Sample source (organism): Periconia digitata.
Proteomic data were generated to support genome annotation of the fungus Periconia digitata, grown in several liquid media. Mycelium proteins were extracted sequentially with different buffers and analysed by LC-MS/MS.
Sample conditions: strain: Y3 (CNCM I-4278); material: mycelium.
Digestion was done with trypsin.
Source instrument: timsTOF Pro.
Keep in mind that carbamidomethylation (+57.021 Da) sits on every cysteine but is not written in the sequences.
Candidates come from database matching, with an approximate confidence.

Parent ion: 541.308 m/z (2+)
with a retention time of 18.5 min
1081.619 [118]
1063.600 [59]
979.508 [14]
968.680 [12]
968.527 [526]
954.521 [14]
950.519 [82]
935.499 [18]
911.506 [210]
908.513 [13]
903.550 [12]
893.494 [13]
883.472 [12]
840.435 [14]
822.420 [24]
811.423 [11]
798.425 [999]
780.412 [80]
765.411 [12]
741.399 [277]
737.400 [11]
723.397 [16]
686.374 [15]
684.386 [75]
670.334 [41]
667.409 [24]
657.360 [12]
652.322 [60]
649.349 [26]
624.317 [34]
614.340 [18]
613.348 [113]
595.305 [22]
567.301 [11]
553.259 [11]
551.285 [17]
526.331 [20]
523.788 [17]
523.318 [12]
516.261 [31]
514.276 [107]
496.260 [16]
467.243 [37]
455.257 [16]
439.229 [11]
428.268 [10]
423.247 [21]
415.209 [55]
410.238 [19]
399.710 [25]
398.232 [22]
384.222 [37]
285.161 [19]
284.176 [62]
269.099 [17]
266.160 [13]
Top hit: LGLGGAVVMHK
Probability: 99%
PTMs: none
Calculated monoisotopic mass: 1080.6114 Da
Share of listed intensity explained: 71%
Cleavages seen: 10 of 10
Measured neutral mass: 1080.601 Da
Peptide ends: one end was not made by the enzyme
Residues the ladder does not order: none
Peak identities: 266.16 is y2-H2O; 284.18 is y2; 398.23 is b5; 399.71 is y8²⁺; 415.21 is y3; 467.24 is internal-VVMH; 514.28 is y4; 613.35 is y5; 667.41 is b8; 684.39 is y6; 741.40 is y7; 798.43 is y8; 911.51 is y9; 935.50 is b10; 968.53 is y10